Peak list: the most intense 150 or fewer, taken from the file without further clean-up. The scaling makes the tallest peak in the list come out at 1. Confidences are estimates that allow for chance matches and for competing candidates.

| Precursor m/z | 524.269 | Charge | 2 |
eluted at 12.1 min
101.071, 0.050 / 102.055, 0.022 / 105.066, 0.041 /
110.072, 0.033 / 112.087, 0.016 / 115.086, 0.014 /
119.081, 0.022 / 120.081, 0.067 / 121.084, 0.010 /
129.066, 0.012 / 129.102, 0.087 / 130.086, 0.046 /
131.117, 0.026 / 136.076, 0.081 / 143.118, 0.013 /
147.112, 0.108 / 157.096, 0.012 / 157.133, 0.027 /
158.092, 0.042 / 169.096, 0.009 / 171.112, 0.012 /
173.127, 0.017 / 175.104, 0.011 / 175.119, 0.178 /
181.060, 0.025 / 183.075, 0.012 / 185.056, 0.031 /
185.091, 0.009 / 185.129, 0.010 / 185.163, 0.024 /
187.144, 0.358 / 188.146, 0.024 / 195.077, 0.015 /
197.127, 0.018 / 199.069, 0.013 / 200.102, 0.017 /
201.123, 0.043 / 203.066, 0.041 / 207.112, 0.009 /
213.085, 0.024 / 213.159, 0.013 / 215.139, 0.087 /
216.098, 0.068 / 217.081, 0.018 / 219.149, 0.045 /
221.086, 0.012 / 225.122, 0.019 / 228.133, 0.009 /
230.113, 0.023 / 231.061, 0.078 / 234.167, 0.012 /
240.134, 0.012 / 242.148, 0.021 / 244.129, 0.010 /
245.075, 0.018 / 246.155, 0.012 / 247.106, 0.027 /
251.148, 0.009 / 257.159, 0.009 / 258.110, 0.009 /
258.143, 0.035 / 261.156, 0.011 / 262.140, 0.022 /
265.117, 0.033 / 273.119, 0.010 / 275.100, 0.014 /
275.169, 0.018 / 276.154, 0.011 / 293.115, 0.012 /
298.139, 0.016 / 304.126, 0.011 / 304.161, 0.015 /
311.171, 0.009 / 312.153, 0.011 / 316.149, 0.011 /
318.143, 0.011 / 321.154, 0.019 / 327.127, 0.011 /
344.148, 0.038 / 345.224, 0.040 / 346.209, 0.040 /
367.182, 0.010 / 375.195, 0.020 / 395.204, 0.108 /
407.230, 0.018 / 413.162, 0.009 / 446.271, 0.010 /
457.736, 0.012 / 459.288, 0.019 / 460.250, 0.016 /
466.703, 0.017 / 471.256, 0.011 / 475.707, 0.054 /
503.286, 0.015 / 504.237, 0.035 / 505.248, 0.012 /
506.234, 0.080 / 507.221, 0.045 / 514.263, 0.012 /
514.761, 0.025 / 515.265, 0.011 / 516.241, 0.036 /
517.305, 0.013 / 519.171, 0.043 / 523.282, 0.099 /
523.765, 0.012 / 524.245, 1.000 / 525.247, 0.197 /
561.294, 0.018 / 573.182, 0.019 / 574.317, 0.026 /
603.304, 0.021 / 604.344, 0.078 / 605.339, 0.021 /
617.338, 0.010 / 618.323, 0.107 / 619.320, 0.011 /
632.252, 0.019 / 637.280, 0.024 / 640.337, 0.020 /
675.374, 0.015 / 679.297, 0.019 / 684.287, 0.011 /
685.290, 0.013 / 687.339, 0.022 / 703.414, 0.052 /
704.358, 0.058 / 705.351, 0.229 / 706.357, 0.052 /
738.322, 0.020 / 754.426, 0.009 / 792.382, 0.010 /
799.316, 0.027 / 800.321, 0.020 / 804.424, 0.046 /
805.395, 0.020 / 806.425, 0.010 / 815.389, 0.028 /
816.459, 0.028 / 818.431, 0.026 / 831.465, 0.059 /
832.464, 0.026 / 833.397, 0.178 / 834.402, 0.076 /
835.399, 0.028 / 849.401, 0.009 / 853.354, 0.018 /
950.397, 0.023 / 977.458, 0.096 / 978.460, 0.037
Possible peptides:
1. TIETVEAER 99%
Elemental formula: C43H74N12O18
Share of listed intensity explained: 20%
Measured neutral mass: 1046.523 Da
Cleavage: one end was not made by the enzyme
Order not fixed by the main ion series: T1-I2
Fragment matches:
175.119  y1
304.161  y2
375.195  y3
504.237  y4
603.304  y5
704.358  y6
833.397  y7
215.139  b2
158.092  y1-NH3
687.339  y6-NH3
815.389  y7-H2O
197.127  b2-H2O
187.144  a2
102.055  imm E
112.087  imm R-NH3
188.146  a2 isotope
834.402  y7 isotope
835.399  y7 2nd isotope

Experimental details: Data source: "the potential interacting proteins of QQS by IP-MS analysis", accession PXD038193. Origin (species): Arabidopsis thaliana. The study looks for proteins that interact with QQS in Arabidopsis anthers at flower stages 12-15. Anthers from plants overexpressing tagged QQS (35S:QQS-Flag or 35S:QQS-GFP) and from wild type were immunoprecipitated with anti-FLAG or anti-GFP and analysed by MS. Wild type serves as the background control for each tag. Sample details: material: anthers; time: flower stage 12-15; genotype: QQS overexpression (35S:QQS-Flag); extract: anti-FLAG immunoprecipitation. The protease used was trypsin. Instrument and fragmentation method: LTQ, HCD.